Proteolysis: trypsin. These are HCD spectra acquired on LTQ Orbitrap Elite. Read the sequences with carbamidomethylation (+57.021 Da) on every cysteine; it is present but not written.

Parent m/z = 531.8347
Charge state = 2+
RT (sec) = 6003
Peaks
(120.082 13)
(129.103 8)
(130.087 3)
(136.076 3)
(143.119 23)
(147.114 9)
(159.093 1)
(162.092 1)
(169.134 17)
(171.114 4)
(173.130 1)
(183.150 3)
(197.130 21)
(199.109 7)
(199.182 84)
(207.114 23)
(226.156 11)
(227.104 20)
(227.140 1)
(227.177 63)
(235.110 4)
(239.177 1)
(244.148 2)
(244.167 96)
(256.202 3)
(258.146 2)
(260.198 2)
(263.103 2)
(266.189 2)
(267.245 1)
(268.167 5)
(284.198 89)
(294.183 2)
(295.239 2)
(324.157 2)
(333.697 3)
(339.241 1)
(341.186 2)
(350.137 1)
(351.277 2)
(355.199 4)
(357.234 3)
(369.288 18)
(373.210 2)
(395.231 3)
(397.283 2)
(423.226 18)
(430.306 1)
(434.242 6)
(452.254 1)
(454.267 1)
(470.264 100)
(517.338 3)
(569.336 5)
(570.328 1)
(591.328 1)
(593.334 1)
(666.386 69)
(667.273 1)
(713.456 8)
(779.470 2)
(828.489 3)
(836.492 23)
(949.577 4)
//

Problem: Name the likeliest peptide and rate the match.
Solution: LLGIPVPEPK - confident

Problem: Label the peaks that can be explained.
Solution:
ion	m/z
y1-18	129.103
y1-17	130.087
int. LG-28	143.119
y1	147.114
int. PV-28	169.134
int. LG	171.114
int. PV	197.130
int. PE-28	199.109
a2	199.182
y2-18	226.156
int. PE	227.104
y2-17	227.140
b2	227.177
y2	244.167
a3	256.202
b3-18	266.189
int. GIP	268.167
b3	284.198
int. PVP	294.183
int. PEP	324.157
y6^2	333.697
y3-18	355.199
a4	369.288
y3	373.210
b4	397.283
int. PVPE	423.226
y4-18	452.254
y4	470.264
y5	569.336
y6	666.386
y7	779.470
y8	836.492
y9	949.577
Likely interfering peptide: SFDPVSGILK/2 at m/z 531.80, with b2 235.110, y2 260.198, b3 350.137, y4 430.306, y5 517.338, y7 713.456, y8 828.489